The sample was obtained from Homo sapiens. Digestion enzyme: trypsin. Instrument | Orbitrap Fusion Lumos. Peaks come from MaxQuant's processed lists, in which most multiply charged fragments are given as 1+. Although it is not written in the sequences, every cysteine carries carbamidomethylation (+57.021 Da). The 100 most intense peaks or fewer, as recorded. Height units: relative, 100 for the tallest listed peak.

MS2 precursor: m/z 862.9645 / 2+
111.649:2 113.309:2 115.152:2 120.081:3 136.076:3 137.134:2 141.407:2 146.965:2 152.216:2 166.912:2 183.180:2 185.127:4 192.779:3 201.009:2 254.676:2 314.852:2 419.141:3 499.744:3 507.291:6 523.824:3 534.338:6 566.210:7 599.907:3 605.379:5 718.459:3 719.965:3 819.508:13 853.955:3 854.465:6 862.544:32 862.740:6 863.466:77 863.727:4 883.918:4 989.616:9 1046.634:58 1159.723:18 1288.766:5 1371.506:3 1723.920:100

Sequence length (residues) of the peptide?
Its length is 16 residues.

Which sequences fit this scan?
1) FSDSEIGGITIAHVIR(+10) | confident, 99%

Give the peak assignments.
120.081  immonium F
185.127  y1
419.141  int SDSE
523.824  y10^2+
534.338  y4
566.210  b5
605.379  y5
718.459  y6
819.508  y7
853.955  prec-H2O^2+
854.465  prec-H2O^2+ iso1
989.616  y9
1046.634  y10
1159.723  y11
1288.766  y12

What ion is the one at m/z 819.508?
m/z 819.508 is identified as y7, representing the last 7 residues (TIAHVIR), charge 1+.

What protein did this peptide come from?
Signal transducer and activator of transcription 6 (STAT6, P42226), residues 563 to 578.

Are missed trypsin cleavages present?
No missed cleavages.